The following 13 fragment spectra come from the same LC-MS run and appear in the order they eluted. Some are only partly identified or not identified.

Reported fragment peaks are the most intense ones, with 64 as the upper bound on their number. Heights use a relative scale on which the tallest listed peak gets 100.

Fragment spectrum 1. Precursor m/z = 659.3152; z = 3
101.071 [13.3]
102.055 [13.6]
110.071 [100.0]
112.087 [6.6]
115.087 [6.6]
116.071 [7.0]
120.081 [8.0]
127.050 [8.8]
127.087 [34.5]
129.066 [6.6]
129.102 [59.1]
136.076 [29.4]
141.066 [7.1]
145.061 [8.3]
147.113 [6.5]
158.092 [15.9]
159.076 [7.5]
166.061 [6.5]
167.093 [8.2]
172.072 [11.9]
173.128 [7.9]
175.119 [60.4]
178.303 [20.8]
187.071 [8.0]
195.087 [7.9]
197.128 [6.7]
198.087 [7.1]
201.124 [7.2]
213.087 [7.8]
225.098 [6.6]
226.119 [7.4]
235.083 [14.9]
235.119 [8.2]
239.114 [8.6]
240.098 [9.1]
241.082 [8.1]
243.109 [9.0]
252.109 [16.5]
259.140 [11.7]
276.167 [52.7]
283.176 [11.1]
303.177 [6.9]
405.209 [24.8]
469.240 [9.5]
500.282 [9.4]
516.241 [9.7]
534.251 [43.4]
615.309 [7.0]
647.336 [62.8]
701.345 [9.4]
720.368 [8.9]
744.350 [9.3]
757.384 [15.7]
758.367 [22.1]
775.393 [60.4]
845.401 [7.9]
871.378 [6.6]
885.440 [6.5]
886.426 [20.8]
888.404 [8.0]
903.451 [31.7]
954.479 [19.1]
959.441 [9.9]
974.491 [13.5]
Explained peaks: y1 +R at 175.119 | y2 +T at 276.167 | y3 +E at 405.209 | y4 +E at 534.251 | y5 +L at 647.336 | y6 +Q at 775.393 | y7 +Q at 903.451 | y8 +A at 974.491 | b5 at 615.309 | b6 +E at 744.350 | b8 +SG at 888.404 | y1-17 at 158.092 | y2-17 at 259.140 | y4-18 at 516.241 | y6-18 at 757.384 | y6-17 at 758.367 | y7-18 at 885.440 | y7-17 at 886.426 | b2-17 at 283.176 | b4-17 at 469.240 | b8-17 at 871.378 | int(SG-18) at 127.050 | int(SG) at 145.061 | int(AD-28) at 159.076 | int(GN) at 172.072 | int(AD) at 187.071 | int(GNA) at 243.109 | Q immonium at 101.071 | E immonium at 102.055 | R-17 immonium at 112.087
Suggested sequence: KK(carb)ADEESGNAQQLEETR [strong, 85%] or none of these [very weak, 15%]

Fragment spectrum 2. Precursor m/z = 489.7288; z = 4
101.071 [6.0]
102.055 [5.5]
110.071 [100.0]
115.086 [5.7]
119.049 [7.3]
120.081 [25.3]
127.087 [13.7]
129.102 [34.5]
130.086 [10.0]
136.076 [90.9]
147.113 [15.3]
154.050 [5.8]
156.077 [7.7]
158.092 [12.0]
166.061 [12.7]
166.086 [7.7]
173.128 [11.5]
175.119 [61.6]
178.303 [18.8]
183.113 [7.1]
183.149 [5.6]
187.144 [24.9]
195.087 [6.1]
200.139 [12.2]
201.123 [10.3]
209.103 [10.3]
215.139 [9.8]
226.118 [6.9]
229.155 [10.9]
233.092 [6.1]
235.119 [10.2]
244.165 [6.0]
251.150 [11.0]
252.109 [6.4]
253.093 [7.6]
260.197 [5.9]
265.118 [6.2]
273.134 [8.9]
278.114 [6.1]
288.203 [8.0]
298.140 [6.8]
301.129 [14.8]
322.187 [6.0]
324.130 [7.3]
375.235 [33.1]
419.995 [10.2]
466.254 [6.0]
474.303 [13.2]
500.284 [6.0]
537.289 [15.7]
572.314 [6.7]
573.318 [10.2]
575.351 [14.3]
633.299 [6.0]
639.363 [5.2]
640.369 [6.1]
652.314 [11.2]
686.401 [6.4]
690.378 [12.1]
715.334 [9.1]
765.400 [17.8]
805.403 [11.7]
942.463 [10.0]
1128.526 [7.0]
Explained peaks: y1 +R at 175.119 | y2 +I at 288.203 | y3 +S at 375.235 | y4 +V at 474.303 | y5 +T at 575.351 | y6 +D at 690.378 | y7 +D at 805.403 | y8 +H at 942.463 | y10 +AD at 1128.526 | y11(2+) +H at 633.299 | b2 +YN at 278.114 | y1-17 at 158.092 | int(TV-28) at 173.128 | int(TV-18) at 183.113 | int(TV) at 201.123 | int(HA) at 209.103 | int(IH) at 251.150 | int(DH) at 253.093 | int(HY-28) at 273.134 | int(HY) at 301.129 | int(HAD) at 324.130 | H immonium at 110.071 | Y immonium at 136.076
Suggested sequence: YNIHYHADHDDTVSIR [very strong, 99%]

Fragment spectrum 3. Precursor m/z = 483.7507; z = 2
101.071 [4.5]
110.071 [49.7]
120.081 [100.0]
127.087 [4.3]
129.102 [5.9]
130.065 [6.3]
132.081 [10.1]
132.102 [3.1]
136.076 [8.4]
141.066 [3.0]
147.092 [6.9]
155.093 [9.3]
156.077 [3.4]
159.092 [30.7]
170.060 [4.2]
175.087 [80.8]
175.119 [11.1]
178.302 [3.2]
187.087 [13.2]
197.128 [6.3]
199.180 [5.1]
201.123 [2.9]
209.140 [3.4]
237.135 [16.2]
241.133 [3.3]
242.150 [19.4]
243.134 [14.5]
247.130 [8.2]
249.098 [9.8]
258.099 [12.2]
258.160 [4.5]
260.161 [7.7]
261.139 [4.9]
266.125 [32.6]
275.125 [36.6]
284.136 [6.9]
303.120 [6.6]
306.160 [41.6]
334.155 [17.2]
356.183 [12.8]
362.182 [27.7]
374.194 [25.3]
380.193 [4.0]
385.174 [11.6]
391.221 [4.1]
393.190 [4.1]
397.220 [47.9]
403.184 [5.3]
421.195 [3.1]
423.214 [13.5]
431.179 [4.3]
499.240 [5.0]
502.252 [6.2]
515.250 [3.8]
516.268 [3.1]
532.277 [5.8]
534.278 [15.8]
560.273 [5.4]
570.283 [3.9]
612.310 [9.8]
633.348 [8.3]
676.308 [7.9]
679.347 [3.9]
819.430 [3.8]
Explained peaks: none made
Suggested sequence: no reliable match

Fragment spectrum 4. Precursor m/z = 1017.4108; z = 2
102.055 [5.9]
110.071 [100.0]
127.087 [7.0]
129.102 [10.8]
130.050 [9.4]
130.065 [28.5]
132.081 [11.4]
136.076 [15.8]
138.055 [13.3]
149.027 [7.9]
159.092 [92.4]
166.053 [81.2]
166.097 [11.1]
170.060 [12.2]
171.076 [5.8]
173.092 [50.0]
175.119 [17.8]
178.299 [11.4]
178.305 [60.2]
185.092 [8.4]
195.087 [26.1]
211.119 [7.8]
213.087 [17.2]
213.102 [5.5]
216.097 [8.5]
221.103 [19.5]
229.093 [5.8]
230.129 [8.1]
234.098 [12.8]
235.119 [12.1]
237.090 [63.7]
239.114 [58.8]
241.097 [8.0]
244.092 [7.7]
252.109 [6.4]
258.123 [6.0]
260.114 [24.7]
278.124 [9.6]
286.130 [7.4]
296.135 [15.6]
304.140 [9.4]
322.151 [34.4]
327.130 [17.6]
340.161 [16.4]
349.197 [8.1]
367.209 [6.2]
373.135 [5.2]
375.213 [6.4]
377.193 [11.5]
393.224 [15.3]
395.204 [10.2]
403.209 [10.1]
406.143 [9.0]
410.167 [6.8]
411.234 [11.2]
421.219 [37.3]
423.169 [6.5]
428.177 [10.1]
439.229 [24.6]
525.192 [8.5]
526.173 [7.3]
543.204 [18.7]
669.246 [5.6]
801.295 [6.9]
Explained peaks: y1 +M(ox) at 166.053 | y2 +A at 237.090 | y3 +W at 423.169 | b2 +HT at 239.114 | b3 +T at 340.161 | b4 +V at 439.229 | y2-64 at 173.092 | b2-18 at 221.103 | b3-18 at 322.151 | b4-18 at 421.219 | a2 at 211.119 | a4 at 411.234 | int(PD-28) at 185.092 | int(PD) at 213.087 | int(NT) at 216.097 | int(NN) at 229.093 | int(WA-28) at 230.129 | int(NE) at 244.092 | int(WA) at 258.123 | int(PDN) at 327.130 | int(NEE) at 373.135 | int(PDNT) at 428.177 | int(PDNTD) at 543.204 | E immonium at 102.055 | H immonium at 110.071 | W immonium at 159.092
Suggested sequence: HTTVPDNTDGSNNEEWAM(ox) [moderate, 80%] or none of these [very weak, 20%]

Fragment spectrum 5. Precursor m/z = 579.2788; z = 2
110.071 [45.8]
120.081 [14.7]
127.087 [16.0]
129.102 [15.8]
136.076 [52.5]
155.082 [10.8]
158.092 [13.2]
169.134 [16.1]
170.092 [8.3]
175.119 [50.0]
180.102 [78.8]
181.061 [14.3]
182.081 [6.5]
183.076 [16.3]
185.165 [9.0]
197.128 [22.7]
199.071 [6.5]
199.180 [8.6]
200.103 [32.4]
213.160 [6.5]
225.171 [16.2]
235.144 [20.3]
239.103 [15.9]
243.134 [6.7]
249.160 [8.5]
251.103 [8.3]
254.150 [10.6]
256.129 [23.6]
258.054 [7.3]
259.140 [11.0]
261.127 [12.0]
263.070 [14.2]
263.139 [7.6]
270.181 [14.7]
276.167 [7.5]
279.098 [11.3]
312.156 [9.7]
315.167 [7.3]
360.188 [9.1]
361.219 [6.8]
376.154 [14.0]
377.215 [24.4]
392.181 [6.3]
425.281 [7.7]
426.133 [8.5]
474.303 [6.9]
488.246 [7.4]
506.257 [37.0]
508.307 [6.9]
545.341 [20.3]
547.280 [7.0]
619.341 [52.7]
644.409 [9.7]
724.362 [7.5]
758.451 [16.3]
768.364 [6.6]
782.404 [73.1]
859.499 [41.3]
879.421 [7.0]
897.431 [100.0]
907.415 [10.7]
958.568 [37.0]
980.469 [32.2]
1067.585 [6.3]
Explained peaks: y1 +R at 175.119 | y2 +T at 276.167 | y3 +T at 377.215 | y4 +E at 506.257 | y5 +L at 619.341 | y6 +Y at 782.404 | y7 +D at 897.431 | b2 +LM(ox) at 261.127 | b3 +D at 376.154 | y1-17 at 158.092 | y2-17 at 259.140 | y3-17 at 360.188 | y4-18 at 488.246 | y7-18 at 879.421 | y8-64 at 980.469 | b2-64 at 197.128 | b3-64 at 312.156 | prec-64(2+) at 547.280 | int(DYL) at 392.181 | int(M(ox)DY) at 426.133 | Y immonium at 136.076
Suggested sequence: LM(ox)DYLETTR [very strong, 99%]

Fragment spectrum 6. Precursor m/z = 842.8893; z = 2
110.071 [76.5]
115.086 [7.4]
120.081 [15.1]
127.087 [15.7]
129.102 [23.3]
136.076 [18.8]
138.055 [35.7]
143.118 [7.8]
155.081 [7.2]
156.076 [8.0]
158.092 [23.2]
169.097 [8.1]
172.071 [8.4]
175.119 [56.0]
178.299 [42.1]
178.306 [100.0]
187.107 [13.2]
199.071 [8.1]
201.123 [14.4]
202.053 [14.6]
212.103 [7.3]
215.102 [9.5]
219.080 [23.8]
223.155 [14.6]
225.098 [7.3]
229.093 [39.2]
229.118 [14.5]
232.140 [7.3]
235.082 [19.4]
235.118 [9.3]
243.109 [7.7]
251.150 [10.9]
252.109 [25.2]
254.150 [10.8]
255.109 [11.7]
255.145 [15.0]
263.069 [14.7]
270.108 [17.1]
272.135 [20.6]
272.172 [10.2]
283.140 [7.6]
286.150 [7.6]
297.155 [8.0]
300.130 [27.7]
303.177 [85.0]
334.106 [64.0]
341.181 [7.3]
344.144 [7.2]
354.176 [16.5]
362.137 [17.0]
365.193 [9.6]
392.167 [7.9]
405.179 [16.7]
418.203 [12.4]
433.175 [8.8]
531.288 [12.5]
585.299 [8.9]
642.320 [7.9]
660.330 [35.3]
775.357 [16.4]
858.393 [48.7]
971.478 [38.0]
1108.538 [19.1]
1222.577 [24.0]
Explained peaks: y1 +R at 175.119 | y2 +G at 232.140 | y3 +A at 303.177 | y4 +D at 418.203 | y5 +L at 531.288 | y6 +E at 660.330 | y7 +D at 775.357 | b3 +GGN at 229.093 | b4 +A at 300.130 | y1-17 at 158.092 | y3-17 at 286.150 | y6-18 at 642.320 | y8-64 at 858.393 | y9-64 at 971.478 | y10-64 at 1108.538 | y11-64 at 1222.577 | a4 at 272.135 | int(GNA) at 243.109 | int(NHL) at 365.193 | H immonium at 110.071
Suggested sequence: GGNAVNHLM(ox)DELDAGR [very strong, 99%]

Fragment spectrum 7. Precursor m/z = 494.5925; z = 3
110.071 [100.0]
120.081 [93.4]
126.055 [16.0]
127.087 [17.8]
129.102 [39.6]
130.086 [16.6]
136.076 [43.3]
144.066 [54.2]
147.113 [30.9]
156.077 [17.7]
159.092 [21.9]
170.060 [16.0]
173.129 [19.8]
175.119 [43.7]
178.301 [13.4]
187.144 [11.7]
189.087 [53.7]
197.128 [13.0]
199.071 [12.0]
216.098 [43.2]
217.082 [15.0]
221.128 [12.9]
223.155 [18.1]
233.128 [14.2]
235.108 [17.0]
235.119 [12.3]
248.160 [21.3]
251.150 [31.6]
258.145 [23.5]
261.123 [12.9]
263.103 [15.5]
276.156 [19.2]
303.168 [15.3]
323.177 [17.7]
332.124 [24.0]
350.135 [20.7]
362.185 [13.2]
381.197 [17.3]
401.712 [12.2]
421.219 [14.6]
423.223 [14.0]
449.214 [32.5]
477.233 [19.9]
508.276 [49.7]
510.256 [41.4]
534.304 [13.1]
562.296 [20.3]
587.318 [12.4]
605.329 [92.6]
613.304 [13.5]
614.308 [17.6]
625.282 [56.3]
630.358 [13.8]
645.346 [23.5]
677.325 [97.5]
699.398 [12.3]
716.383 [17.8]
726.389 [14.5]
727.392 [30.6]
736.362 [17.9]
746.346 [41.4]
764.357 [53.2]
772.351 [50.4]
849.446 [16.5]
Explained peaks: y1 +K at 147.113 | y2 +T at 248.160 | y4 +PY at 508.276 | y5 +P at 605.329 | y5(2+) at 303.168 | b3 +REY at 449.214 | b4 +I at 562.296 | b5 +D at 677.325 | b6 +S at 764.357 | y1-18 at 129.102 | y1-17 at 130.086 | y5-18 at 587.318 | b6-18 at 746.346 | a3 at 421.219 | a4 at 534.304 | a6 at 736.362 | Y immonium at 136.076
Suggested sequence: REYIDSLPPYTK [very strong, 99%]

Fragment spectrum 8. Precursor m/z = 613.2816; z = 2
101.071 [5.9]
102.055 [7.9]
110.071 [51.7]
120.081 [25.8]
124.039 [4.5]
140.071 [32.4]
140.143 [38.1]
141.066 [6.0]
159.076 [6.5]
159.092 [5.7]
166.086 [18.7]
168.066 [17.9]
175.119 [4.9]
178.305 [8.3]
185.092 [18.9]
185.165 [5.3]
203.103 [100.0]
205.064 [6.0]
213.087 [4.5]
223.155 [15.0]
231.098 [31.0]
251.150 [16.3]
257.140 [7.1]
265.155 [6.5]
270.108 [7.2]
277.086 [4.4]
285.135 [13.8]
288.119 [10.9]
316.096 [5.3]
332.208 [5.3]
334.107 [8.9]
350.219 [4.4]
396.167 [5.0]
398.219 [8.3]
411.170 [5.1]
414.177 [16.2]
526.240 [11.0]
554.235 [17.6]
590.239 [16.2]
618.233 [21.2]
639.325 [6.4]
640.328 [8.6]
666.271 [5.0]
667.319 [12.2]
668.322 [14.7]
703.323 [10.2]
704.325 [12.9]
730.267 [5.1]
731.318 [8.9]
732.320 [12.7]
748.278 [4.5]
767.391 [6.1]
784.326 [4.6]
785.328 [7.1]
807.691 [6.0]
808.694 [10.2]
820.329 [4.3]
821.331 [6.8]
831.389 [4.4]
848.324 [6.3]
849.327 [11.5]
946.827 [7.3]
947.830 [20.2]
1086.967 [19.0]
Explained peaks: y1 +F at 166.086 | y2 +V at 265.155 | b2 +TE at 231.098 | b3 +G at 288.119 | b7 at 848.324 | b2-18 at 213.087 | b3-18 at 270.108 | b7-64 at 784.326 | a2 at 203.103 | a7 at 820.329 | int(EGM(ox)-18) at 316.096 | int(EGM(ox)) at 334.107 | int(HIV) at 350.219 | int(EFH-18) at 396.167 | int(FHI) at 398.219 | int(EFH) at 414.177 | E immonium at 102.055 | H immonium at 110.071 | F immonium at 120.081
Suggested sequence: TEGM(ox)EFHIVF [moderate, 70%] or none of these [very weak, 30%]

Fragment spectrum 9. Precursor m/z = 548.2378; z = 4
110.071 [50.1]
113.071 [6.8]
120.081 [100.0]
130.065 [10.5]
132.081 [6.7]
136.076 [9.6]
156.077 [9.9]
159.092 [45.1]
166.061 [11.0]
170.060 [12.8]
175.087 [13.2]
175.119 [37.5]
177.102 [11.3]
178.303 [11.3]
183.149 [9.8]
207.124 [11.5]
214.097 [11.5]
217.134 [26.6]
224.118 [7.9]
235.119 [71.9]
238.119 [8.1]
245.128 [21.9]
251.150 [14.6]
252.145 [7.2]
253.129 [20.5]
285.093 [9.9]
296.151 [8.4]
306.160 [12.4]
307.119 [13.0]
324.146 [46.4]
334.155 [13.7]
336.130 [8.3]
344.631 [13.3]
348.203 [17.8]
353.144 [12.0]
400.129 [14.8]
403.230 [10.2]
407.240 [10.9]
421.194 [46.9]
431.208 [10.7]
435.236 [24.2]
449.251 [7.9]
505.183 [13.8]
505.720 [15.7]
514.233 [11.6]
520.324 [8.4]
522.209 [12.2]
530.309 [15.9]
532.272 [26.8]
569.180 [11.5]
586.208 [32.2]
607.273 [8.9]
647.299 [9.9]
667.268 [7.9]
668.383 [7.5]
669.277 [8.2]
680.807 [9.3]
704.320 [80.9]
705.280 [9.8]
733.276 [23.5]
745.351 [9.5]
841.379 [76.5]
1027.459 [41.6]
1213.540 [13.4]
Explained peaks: y1 +R at 175.119 | y3 +ID at 403.230 | y4 +E at 532.272 | y5 +D at 647.299 | y6 +G at 704.320 | y7 +H at 841.379 | y7(2+) at 421.194 | y8 +W at 1027.459 | y8(2+) at 514.233 | y9 +W at 1213.540 | y9(2+) at 607.273 | y10(2+) +F at 680.807 | b2 +WH at 324.146 | b4 +M(ox)D at 586.208 | b5 +F at 733.276 | y8-17(2+) at 505.720 | b4-64 at 522.209 | b5-64 at 669.277 | a2 at 296.151 | a5 at 705.280 | int(FP-28) at 217.134 | int(FP) at 245.128 | int(FW-28) at 306.160 | int(FW) at 334.155 | int(HM(ox)D) at 400.129 | int(PFW) at 431.208 | H immonium at 110.071 | F immonium at 120.081 | W immonium at 159.092
Suggested sequence: WHM(ox)DFPFWWHGDEIDR [very strong, 99%]

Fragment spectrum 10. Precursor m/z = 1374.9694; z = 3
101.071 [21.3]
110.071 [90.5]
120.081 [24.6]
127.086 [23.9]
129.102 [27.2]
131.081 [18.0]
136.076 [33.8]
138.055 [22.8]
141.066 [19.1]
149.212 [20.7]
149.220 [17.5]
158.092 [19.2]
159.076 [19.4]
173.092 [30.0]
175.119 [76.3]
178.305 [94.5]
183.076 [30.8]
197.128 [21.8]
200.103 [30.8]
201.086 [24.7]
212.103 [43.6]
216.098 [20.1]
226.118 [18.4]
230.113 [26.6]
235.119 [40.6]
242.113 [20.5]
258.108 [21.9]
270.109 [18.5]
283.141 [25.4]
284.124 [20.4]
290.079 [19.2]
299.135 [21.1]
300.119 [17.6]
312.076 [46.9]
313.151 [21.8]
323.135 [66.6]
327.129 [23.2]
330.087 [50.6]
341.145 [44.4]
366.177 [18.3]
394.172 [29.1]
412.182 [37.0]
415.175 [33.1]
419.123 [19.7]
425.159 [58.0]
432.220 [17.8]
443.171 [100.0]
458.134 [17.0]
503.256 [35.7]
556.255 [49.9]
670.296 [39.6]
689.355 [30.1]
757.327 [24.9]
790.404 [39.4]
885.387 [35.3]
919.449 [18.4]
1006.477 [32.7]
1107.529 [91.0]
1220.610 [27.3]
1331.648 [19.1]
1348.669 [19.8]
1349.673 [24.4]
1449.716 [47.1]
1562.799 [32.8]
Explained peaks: y1 +R at 175.119 | y3 +QE at 432.220 | y4 +A at 503.256 | y6 +SV at 689.355 | y7 +T at 790.404 | y8 +E at 919.449 | y9 +S at 1006.477 | y10 +T at 1107.529 | y11 +I at 1220.610 | y12 +Q at 1348.669 | y13 +T at 1449.716 | y14 +L at 1562.799 | b2 +EA at 201.086 | b3 +G at 258.108 | y1-17 at 158.092 | y12-17 at 1331.648 | b2-18 at 183.076 | b4-18 at 341.145 | b5-18 at 412.182 | a2 at 173.092 | a3 at 230.113 | int(SGA) at 216.098 | Q immonium at 101.071 | H immonium at 110.071 | y12 M+1 at 1349.673
Suggested sequence: EAGTAQSGAETAIM(ox)DASDDIGATQNHLTQITSETSVAQER at M+2 [strong, 90%]

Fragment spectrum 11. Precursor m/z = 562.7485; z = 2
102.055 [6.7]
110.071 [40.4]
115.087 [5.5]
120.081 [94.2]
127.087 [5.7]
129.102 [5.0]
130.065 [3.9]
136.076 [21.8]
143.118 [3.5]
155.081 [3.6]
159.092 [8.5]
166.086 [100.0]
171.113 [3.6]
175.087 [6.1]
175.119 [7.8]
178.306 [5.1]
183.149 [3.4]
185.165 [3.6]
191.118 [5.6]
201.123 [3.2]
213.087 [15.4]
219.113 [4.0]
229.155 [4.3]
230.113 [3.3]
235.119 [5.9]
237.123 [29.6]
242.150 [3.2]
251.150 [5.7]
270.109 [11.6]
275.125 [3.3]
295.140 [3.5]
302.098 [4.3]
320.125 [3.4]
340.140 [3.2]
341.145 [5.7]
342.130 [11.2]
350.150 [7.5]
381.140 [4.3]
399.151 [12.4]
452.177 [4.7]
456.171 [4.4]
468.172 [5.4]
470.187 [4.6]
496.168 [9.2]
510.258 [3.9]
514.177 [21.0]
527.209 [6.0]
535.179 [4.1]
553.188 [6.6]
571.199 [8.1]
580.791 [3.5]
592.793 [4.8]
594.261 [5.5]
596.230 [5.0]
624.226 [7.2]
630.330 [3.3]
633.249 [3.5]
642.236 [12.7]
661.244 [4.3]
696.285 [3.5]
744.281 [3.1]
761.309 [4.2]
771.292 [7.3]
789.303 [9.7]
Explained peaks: y1 +F at 166.086 | y2 +A at 237.123 | b4 at 341.145 | b5 +E at 470.187 | b6 +G at 527.209 | b7 +D at 642.236 | b8 +F at 789.303 | y2-18 at 219.113 | b5-18 at 452.177 | b7-18 at 624.226 | b8-18 at 771.292 | a8 at 761.309 | int(GP-28) at 127.087 | int(VA-28) at 143.118 | int(GP) at 155.081 | int(VA) at 171.113 | int(PD) at 213.087 | int(GPD) at 270.109 | int(DEG) at 302.098 | int(GDF) at 320.125 | int(PDE) at 342.130 | int(GPDE) at 399.151 | int(PDEGD) at 514.177 | int(PDEGDF) at 661.244 | E immonium at 102.055 | F immonium at 120.081
Suggested sequence: AGPDEGDFVAF [very strong, 99%]

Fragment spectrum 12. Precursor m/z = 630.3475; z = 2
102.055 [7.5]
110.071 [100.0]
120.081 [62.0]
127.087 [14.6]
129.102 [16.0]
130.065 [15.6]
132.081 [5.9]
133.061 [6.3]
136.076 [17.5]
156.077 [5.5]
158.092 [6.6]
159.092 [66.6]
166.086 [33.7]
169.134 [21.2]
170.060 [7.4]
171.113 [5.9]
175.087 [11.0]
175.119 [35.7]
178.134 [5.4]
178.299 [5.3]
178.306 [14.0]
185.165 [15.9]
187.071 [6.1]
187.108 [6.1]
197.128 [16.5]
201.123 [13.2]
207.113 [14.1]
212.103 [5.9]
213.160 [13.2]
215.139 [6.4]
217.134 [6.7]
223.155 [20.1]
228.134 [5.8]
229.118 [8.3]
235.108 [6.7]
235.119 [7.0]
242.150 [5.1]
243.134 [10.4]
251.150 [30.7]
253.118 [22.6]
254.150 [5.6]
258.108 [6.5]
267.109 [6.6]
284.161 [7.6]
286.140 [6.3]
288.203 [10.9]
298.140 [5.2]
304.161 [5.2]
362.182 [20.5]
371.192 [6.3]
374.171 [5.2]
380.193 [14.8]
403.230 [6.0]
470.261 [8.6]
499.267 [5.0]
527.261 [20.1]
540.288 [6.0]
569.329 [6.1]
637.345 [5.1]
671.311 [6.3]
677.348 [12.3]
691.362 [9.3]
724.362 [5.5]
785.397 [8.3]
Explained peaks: y1 +F at 166.086 | y2 +S at 253.118 | y6 at 691.362 | b2 +LV at 213.160 | b6 at 569.329 | y2-18 at 235.108 | a2 at 185.165 | E immonium at 102.055 | F immonium at 120.081
Suggested sequence: LVVADALEPVSF [weak, 60%] or none of these [weak, 40%]

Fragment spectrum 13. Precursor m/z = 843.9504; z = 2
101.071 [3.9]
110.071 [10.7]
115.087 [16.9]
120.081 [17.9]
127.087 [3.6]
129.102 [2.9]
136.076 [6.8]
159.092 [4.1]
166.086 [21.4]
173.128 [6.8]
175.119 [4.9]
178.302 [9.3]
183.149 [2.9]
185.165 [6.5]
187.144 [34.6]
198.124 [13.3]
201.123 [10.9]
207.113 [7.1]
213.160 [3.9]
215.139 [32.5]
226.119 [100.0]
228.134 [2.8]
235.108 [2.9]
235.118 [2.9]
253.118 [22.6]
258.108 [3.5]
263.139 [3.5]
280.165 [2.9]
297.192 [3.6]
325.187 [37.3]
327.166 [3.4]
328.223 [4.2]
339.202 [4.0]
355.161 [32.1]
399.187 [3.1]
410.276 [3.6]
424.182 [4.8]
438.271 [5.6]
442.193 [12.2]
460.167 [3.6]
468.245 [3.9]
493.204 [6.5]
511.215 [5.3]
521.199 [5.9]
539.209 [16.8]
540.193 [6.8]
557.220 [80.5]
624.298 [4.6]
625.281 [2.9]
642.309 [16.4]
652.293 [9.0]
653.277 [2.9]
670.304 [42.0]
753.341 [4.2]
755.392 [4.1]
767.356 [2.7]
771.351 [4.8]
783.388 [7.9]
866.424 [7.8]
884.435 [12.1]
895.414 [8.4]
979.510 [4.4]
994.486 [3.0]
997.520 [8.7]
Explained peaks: y1 +F at 166.086 | y2 +S at 253.118 | b2 +TL at 215.139 | b3 +L at 328.223 | b8 at 884.435 | b9 +I at 997.520 | y2-18 at 235.108 | b8-18 at 866.424 | b9-18 at 979.510 | a2 at 187.144 | int(PQV) at 325.187 | int(LPQ) at 339.202 | int(PQE) at 355.161 | int(IPQV) at 438.271 | int(PQES) at 442.193 | int(QESD) at 460.167 | int(LPQE) at 468.245 | int(PQESD) at 557.220 | int(PQESDI) at 670.304 | Q immonium at 101.071 | F immonium at 120.081
Suggested sequence: TLLPQESDIPQVISF [strong, 90%]

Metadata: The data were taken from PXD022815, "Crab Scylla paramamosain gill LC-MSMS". The sample originates from Scylla paramamosain. Gill proteins extracted with 8 M urea and sonication, cleaned up, separated by SDS-PAGE in five fractions, in-gel trypsin digestion, fractions pooled; C18 nanoLC with 194 min gradient on Orbitrap Fusion Lumos, DDA HCD; MaxQuant LFQ. The sample was digested using trypsin. Instrument = Orbitrap Fusion Lumos; fragmentation = HCD.